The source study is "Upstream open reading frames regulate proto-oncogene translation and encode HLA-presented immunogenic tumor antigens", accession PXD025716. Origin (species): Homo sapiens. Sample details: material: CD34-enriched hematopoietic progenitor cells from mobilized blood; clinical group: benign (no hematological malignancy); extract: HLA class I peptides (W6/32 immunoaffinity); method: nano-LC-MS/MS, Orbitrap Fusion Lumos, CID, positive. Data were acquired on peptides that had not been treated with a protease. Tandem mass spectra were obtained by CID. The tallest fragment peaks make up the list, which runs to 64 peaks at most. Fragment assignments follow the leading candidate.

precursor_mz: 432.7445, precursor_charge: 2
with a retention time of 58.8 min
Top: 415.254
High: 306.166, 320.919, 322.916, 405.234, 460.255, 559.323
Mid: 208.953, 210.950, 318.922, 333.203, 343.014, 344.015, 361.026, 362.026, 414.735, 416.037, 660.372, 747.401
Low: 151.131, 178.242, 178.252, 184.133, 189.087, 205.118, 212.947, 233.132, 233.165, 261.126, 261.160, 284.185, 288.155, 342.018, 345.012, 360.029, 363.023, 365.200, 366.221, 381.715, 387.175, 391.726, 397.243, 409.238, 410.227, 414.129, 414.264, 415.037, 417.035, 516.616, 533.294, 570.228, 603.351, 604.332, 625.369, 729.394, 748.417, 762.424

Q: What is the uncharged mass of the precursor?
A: Evaluating 2 × (m/z − 1.00728) gives 863.474 Da.

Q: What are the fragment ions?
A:
ion	m/z
y2	205.118
y3	306.166
y4	405.234
y6	533.294
y7	604.332
b2	261.160
b5	460.255
b6	559.323
b7	660.372
b8	747.401
y3-H2O	288.155
b8-H2O	729.394
a2	233.165

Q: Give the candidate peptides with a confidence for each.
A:
1. FLAGAVTSV (99%)

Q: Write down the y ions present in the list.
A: y2, y3, y4, y6 and y7.

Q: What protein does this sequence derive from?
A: Carbohydrate deacetylase (YDJC, A8MPS7), residues 29 to 37.

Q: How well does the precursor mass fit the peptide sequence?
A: m/z calculated: 432.7449. Resulting error: -0.9 ppm.

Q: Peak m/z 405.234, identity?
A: mz=405.234; ion=y4; description=the last 4 residues (VTSV), charge 1+